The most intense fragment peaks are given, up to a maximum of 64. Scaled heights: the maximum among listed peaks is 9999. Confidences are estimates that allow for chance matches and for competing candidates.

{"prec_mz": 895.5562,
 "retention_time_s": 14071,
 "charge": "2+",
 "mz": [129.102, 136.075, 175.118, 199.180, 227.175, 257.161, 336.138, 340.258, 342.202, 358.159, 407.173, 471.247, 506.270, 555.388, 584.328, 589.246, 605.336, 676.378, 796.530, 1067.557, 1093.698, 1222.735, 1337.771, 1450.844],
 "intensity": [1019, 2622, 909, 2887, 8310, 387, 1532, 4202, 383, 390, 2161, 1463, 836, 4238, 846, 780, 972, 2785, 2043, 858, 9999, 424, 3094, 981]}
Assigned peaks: {"555.388": "y(5)", "796.530": "y(8) +GLA", "1093.698": "y(11) +PSL", "1222.735": "y(12) +E", "1337.771": "y(13) +D", "1450.844": "y(14) +L", "227.175": "b(2) +LL", "340.258": "b(3) +L", "129.102": "y(1)-18", "199.180": "a(2)", "342.202": "LLD internal", "358.159": "LDE internal", "471.247": "LLDE internal"}
First choice: LLLLDEPSLGLAPIVVK
Est. probability: 90%
Alternative assignments: none
Elemental formula: C85H148N18O23
Theoretical neutral mass: 1789.0965 Da
Precursor mass error: +0.8 ppm
Organism: Pseudomonas putida
Observed mass: 1789.098 Da

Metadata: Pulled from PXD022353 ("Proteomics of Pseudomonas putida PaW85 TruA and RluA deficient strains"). Sample source (organism): Pseudomonas putida KT2440. Experimental condition: strain: PaW85 (KT2440 isogenic); material: whole cells; genotype: wild type; medium: M9 glucose + casamino acids; time: mid-log phase. Proteins were proteolysed with trypsin. For these measurements the instrument was LTQ Orbitrap XL.